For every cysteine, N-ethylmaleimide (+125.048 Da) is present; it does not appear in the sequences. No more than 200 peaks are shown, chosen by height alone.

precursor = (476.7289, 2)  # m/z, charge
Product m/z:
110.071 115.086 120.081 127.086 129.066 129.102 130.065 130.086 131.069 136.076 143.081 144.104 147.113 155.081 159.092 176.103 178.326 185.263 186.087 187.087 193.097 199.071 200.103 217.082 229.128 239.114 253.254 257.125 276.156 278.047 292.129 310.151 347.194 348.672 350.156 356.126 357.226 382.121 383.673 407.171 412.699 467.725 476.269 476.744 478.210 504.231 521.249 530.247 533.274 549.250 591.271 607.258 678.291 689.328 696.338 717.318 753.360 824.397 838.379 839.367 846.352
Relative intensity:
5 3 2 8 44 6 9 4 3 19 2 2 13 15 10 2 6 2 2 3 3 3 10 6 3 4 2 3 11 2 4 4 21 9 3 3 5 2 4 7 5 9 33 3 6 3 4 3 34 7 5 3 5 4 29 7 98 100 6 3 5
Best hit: GAAGYWAEK (near certain, 99%)
Modifications: none; Monoisotopic mass: 951.4450 Da; Precursor error: -1.9 ppm; Explained intensity: 71%; Backbone bonds with an ion: 7 of 8; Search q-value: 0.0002
Annotated peaks:
y1	147.11
y2	276.16
y3	347.19
y4	533.27
y5	696.34
y5++	348.67
y6	753.36
y7	824.40
y7++	412.70
b2	129.07
b3	200.10
b4	257.13
y1-H2O	129.10
y1-NH3	130.09
b4-H2O	239.11
a4	229.13
prec-H2O++	467.73
internal-AA-CO	115.09
internal-AA	143.08
internal-AGY	292.13
internal-GYW	407.17
internal-AGYW	478.21
imm Y	136.08
imm W	159.09

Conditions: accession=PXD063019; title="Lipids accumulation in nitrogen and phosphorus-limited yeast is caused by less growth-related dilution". The study covers Yarrowia lipolytica and Rhodotorula toruloides. Experimental condition: strain: IFO0880; material: cells; method: label-free data-dependent acquisition, Orbitrap Fusion Lumos. Proteins were cut into peptides with trypsin. The method of fragmentation was HCD.